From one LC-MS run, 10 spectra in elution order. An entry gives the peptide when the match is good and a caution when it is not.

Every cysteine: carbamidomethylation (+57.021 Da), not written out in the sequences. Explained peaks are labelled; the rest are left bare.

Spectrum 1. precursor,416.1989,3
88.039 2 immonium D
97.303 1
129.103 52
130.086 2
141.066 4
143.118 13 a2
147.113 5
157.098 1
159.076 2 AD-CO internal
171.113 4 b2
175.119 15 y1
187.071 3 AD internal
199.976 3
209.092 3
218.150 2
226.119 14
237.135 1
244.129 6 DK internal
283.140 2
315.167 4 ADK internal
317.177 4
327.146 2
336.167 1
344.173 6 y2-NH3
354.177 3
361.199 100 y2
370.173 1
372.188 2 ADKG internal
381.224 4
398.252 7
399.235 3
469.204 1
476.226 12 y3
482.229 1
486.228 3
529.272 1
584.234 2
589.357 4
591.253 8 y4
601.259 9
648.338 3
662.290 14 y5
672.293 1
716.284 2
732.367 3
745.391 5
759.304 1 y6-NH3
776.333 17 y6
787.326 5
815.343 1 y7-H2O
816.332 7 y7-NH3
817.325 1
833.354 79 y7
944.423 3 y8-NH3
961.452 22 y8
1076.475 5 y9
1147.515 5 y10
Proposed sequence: VADKGNADDWR
Match confidence: 99%
Other possibilities: nothing close
Protein match: Glycine--tRNA ligase (glyQS, A0A0B7GZ58); Measured neutral mass: 1245.575 Da

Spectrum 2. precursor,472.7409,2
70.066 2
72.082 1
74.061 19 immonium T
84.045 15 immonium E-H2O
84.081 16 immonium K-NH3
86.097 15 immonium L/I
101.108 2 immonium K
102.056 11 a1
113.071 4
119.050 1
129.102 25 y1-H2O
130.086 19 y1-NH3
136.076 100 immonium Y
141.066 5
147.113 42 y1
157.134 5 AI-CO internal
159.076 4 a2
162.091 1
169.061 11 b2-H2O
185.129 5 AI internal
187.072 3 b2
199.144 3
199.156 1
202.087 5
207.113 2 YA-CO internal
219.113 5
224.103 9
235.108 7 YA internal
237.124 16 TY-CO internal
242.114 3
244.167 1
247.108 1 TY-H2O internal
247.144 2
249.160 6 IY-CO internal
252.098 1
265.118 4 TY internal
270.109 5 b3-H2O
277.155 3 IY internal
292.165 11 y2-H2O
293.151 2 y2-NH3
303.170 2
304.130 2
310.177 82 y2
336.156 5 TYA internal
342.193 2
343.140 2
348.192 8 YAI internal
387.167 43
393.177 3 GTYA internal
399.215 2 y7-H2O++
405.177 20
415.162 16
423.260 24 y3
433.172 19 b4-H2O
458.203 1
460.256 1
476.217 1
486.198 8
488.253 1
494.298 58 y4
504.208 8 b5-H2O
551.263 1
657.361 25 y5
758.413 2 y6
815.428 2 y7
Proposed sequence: EGTYAIYK
Match confidence: 99%
Other possibilities: nothing close
Protein match: Glutamate dehydrogenase (gluD, A0A0B7GUB4); Measured neutral mass: 943.467 Da

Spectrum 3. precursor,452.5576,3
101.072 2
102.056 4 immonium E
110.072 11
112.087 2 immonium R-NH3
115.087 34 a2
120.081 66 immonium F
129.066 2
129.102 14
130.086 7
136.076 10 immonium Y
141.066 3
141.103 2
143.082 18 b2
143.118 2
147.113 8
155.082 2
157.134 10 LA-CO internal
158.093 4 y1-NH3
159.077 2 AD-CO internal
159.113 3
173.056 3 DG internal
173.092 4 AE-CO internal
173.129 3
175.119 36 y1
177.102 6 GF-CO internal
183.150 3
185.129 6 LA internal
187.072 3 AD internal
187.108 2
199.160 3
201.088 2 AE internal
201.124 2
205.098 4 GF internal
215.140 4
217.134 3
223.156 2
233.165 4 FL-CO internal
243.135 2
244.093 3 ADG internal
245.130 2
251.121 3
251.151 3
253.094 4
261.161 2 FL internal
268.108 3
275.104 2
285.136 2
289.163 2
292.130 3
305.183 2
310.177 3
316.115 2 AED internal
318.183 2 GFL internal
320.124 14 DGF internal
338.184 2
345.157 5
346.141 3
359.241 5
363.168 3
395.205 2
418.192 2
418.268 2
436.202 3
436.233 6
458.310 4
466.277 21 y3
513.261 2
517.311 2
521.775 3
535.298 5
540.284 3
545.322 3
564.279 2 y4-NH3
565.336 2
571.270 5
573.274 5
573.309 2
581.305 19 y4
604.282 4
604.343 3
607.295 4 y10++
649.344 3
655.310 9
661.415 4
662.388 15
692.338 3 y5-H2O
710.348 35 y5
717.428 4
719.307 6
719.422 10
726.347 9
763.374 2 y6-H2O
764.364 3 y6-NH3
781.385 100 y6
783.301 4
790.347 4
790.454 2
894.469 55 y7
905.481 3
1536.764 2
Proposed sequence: AADGFLAEDYKR
Match confidence: 99%
Other possibilities: nothing close
Protein match: DUF3160 domain-containing protein (TPHV1_20010, A0A0B7GSM1); Measured neutral mass: 1354.651 Da
Probably mixed in: AGNPFLSAK/2 at m/z 452.75, with 129.066 is b2; 147.113 is y1; 305.183 is y3; 418.268 is y4; 565.336 is y5; 662.388 is y6

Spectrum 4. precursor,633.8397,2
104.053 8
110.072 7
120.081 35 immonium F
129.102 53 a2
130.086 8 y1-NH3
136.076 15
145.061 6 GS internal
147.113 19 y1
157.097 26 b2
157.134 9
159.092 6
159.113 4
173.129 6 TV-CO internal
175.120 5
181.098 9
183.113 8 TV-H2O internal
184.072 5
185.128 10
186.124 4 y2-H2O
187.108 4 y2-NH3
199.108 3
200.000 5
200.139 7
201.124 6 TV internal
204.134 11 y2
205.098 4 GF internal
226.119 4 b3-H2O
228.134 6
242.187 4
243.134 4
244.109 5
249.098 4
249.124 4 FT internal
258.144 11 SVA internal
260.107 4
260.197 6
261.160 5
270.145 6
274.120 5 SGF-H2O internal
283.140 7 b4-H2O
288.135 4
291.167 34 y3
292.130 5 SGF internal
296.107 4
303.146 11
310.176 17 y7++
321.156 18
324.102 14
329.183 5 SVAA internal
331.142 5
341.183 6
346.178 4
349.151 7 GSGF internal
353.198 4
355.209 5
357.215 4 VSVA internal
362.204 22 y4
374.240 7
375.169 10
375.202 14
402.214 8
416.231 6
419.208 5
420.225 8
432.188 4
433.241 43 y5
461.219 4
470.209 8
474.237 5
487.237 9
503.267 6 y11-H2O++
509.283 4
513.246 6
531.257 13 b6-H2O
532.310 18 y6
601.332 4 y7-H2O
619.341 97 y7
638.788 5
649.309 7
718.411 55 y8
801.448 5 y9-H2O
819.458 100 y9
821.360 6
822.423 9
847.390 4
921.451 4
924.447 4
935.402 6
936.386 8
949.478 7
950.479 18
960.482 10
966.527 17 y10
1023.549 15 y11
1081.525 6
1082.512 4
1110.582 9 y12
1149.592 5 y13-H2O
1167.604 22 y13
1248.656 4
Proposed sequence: VGSGFTVSVAASGK
Match confidence: 99%
Other possibilities: nothing close
Measured neutral mass: 1265.665 Da

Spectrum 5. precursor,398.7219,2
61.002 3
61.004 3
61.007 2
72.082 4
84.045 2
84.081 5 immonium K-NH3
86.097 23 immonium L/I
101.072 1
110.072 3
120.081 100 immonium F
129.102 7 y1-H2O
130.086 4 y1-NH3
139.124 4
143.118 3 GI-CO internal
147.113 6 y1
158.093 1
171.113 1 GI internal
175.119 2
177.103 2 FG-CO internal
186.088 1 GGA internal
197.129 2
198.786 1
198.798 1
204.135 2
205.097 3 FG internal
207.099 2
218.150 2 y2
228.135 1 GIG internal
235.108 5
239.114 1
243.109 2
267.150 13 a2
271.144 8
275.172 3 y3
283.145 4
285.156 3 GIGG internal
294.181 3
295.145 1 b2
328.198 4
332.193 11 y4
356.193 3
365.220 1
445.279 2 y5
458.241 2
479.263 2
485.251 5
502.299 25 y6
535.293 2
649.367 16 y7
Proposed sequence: FFGIGGAK
Match confidence: 99%
Other possibilities: nothing close
Protein match: AMP-binding enzyme (FUT82_16200, A0A0B7GZZ9); Measured neutral mass: 795.429 Da

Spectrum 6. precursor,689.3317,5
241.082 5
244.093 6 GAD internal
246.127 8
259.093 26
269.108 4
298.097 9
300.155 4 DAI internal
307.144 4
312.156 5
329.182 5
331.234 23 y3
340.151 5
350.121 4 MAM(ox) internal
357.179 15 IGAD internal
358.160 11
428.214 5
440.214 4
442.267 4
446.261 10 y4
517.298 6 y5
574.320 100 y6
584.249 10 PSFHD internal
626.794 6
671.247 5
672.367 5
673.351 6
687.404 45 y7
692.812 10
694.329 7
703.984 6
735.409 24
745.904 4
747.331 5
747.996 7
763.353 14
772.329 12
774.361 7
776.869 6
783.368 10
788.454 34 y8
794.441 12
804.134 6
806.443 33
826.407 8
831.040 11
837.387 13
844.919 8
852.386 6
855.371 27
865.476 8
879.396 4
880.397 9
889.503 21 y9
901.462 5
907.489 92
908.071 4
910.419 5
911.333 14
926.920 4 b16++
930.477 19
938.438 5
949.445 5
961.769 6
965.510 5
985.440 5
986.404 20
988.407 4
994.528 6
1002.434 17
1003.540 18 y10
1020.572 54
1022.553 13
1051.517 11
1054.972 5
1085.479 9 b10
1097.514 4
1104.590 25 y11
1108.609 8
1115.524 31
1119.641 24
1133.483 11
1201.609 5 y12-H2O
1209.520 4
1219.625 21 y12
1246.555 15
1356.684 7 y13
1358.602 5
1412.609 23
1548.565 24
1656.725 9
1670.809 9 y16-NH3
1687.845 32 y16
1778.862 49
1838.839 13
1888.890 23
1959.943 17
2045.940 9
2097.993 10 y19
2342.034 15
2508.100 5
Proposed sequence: VMAM(ox)AHEDAIFLHCLPSFHDTNTTIGADIAK
Match confidence: 65%
Other possibilities: VM(ox)AMAHEDAIFLHCLPSFHDTNTTIGADIAK (35%)
Protein match: Ornithine carbamoyltransferase (argI, A0A0B7GUI7); Measured neutral mass: 3441.622 Da

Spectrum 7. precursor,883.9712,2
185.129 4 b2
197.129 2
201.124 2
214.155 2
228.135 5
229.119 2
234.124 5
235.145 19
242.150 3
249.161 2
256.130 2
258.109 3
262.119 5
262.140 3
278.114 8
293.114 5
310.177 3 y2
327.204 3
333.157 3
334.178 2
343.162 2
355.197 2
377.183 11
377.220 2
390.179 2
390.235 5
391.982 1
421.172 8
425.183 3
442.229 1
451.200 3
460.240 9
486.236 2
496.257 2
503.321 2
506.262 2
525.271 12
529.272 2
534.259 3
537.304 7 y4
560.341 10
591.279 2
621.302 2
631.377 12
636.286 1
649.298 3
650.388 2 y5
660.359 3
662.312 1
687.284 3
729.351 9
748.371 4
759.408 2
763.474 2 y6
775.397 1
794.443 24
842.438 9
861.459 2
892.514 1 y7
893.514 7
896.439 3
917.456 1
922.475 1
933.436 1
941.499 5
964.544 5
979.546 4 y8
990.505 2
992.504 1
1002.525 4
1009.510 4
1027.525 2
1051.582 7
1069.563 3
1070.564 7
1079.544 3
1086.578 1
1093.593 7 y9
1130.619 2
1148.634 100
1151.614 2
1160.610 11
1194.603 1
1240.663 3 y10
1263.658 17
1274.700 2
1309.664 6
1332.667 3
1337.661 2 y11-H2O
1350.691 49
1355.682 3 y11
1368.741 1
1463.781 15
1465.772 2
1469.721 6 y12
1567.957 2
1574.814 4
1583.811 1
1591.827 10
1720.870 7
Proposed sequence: AIINDFNSELINIYK
Match confidence: 90%
Other possibilities: nothing close
Measured neutral mass: 1765.928 Da
Probably mixed in: VYNFAGLYEQISDPSAVYAGIKDK/3 at m/z 883.45, with 262.140 is y2; 377.183 is b3; 390.235 is y3; 503.321 is y4; 560.341 is y5; 631.377 is y6; 794.443 is y7; 893.514 is y8; 964.544 is y9; 1051.582 is y10; 1148.634 is y11; 1263.658 is y12; 1350.691 is y13; 1463.781 is y14; 1591.827 is y15; 1720.870 is y16

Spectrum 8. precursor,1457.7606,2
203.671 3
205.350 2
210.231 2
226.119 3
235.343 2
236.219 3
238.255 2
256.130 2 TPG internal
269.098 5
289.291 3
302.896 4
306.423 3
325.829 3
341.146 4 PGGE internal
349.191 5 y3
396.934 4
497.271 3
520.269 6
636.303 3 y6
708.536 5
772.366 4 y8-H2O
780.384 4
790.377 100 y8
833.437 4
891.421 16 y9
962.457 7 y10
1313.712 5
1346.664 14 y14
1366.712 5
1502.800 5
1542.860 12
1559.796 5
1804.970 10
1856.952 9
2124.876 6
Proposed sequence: AIEITSAATAEGLQLVAEALATPGGETAMK
Match confidence: 60%
Other possibilities: something unlisted (40%)
Measured neutral mass: 2913.507 Da

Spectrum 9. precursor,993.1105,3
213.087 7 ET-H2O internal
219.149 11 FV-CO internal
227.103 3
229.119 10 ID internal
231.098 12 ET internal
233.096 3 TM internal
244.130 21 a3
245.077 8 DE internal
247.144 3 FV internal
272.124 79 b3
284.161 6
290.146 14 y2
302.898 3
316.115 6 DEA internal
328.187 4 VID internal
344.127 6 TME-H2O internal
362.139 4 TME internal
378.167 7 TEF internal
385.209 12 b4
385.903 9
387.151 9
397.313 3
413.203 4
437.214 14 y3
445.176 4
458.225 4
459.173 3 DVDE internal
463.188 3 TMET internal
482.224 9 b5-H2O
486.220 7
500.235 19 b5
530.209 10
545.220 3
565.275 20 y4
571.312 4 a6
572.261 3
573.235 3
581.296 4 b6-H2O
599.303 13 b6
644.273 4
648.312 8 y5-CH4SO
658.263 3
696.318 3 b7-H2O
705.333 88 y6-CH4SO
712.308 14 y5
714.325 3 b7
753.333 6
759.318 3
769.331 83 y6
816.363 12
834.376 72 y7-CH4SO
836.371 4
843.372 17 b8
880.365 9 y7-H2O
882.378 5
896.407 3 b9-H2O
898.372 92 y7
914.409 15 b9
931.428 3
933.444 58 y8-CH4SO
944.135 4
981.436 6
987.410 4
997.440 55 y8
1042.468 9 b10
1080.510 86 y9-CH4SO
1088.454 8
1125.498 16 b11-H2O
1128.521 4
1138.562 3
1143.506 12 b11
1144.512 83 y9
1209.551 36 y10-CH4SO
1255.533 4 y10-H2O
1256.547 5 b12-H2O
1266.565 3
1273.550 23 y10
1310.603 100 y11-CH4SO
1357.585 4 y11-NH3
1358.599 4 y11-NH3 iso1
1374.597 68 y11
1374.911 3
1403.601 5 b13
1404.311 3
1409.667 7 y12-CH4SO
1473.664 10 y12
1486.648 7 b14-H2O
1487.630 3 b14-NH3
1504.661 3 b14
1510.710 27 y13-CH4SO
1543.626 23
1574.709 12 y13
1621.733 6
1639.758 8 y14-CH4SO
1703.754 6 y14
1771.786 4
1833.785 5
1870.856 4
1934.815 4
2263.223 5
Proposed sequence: DGVIDVDEAQTMETVTEFVEGM(ox)QFDR
Match confidence: 99%
Other possibilities: nothing close
Protein match: Chaperonin GroEL (groL, A0A0B7GQ81); Measured neutral mass: 2976.310 Da

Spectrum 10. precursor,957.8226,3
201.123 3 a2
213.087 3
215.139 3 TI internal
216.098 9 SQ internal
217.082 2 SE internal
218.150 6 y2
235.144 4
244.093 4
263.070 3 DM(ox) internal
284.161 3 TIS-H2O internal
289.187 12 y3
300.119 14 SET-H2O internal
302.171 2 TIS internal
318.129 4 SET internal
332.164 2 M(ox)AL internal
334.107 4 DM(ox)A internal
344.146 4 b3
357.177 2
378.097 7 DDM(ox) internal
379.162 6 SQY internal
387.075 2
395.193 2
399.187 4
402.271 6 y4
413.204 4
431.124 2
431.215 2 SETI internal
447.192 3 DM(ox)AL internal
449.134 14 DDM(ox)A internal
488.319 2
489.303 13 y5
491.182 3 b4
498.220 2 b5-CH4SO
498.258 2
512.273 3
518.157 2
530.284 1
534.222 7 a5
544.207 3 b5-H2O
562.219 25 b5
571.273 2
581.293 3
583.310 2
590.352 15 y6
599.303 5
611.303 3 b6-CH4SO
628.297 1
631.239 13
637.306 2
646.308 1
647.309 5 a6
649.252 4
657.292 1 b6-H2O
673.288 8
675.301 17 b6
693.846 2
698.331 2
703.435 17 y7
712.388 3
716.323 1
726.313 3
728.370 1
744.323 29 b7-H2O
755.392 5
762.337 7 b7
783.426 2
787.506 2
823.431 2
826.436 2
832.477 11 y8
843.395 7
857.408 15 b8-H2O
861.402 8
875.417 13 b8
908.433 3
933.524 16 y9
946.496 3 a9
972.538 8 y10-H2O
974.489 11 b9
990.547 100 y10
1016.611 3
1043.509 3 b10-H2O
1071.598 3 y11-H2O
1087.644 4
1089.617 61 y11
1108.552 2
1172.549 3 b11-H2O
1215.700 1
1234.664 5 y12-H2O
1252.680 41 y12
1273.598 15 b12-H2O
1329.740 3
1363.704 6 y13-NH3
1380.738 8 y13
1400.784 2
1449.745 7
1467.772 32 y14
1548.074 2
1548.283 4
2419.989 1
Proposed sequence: IDDM(ox)ALSIVSETISQYVGTELTSLAAK
Match confidence: 99%
Other possibilities: nothing close
Protein match: Flagellar motor switch protein FliN (fliN, A0A0B7H0B5); Measured neutral mass: 2870.446 Da

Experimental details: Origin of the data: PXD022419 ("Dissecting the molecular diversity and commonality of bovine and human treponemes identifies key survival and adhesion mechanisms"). Sample details: organism: Treponema phagedenis; material: cell pellet. Digestion enzyme: trypsin. These spectra were measured on Q Exactive.